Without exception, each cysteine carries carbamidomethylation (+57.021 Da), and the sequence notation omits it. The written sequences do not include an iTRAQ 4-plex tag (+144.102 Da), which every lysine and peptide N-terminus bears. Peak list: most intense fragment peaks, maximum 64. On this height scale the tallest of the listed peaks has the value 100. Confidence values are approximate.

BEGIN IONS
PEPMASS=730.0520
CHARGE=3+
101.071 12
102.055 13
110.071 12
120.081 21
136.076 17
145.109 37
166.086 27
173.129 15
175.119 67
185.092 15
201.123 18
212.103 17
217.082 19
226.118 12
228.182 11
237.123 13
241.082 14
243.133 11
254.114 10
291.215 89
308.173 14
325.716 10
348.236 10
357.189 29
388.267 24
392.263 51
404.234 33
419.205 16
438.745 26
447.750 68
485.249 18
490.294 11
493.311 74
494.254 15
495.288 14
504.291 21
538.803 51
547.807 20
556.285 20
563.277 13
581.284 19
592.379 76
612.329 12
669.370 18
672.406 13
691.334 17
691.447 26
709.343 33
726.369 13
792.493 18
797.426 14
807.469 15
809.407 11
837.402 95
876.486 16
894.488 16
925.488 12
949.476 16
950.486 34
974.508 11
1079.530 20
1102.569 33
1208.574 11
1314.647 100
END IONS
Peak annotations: y1 291.215, y2 392.263, y3 493.311, y4 592.379, y5 691.447, y6 792.493, b1 308.173, b2 494.254, b3 581.284, b4 709.343, b5 837.402, b6 950.486, b7 1079.530, b8 1208.574, b3-H2O 563.277, b4-H2O 691.334, a5 809.407, immonium Q 101.071, immonium E 102.055, immonium Y 136.076, cleaved tag 145.109
Likeliest peptide: YWSQQIEESTTVVTTK (prob. 0.99)
Modifications: only the fixed ones
Elemental formula: C92[13C]6H154N22[15N]2O32
Precursor error: +1.8 ppm
Order not fixed by the main ion series: S9-T10

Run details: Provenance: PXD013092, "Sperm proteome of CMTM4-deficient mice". Source organism: Mus musculus. Recorded for this sample: material: sperm; itraq mix: Cmtm4 knockout and wild type. Digestion protease: trypsin. Mass spectrometer: Q Exactive.